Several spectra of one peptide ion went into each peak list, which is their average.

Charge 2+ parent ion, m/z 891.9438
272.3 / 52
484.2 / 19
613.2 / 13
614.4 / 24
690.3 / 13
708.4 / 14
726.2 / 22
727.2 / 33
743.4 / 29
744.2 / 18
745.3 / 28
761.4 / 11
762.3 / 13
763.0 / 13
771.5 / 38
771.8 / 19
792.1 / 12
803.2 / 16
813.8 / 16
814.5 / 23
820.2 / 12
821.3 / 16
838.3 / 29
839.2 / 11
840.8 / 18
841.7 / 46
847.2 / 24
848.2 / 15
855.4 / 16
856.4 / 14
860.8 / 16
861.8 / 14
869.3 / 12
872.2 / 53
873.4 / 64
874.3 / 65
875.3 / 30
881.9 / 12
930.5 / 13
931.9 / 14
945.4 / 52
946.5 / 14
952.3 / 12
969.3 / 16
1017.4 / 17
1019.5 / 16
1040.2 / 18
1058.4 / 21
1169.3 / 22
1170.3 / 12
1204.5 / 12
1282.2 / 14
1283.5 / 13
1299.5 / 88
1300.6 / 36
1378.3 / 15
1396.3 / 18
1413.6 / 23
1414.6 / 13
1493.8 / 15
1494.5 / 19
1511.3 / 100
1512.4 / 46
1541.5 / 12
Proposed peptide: IQQNPGSIMAELNDPR [secure, 99%]
Modified residues: none; Calculated mass: 1781.8730 Da; Intensity explained: 38%; Backbone bonds with an ion: 9 of 15; Organism: Schizosaccharomyces pombe; Stretches of unproven order: I1-Q2, P5-S7, L12-D14, P15-R16
What each peak is: 272.3 (y2); 484.2 (b4); 614.4 (y5); 708.4 (b7-NH3); 726.2 (y6-NH3); 743.4 (y6); 771.5 (y14++); 814.5 (y7); 821.3 (b8-NH3); 838.3 (b8); 839.2 (b8 iso1); 945.4 (y8); 946.5 (y8 iso1); 952.3 (b9-NH3); 969.3 (b9); 1058.4 (y9); 1299.5 (y12); 1300.6 (y12 iso1); 1413.6 (y13); 1414.6 (y13 iso1); 1494.5 (b14-NH3); 1541.5 (y14)

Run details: Organism(s): Schizosaccharomyces pombe. Fragmentation was carried out by CID. Low-resolution MS/MS; allow 0.5 m/z on fragment masses.